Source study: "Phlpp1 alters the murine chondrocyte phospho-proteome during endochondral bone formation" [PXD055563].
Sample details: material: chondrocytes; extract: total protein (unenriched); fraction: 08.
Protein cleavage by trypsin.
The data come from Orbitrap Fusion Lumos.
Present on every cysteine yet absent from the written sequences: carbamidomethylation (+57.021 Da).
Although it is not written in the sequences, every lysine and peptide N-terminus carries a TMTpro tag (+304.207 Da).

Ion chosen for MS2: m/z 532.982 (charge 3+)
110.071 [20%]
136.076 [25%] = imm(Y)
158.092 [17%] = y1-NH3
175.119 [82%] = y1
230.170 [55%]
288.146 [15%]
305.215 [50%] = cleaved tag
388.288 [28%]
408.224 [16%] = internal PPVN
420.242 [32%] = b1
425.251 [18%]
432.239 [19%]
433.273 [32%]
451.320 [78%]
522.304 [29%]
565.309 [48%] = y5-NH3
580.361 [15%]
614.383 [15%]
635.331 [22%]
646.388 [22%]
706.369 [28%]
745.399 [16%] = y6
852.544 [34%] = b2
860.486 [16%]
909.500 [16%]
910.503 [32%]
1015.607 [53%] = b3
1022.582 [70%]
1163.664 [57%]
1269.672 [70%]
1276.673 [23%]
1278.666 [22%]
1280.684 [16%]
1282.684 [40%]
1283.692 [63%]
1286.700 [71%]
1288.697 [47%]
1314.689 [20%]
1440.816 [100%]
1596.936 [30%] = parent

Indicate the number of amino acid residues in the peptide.
It has 8 residues.

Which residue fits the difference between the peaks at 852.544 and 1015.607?
Gap 163.063: tyrosine (Y), residue mass 163.063.

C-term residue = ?
Arginine [R].

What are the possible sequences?
DKYPPVNR (confidence 0.95)

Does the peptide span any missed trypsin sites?
The missed-cleavage count is 1, with no cut after K2.

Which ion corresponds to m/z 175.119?
You are looking at y1 at m/z 175.119, which corresponds to the last residue (R), charge 1+.

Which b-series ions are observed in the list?
b1, b2 and b3.

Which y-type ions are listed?
y1 and y6.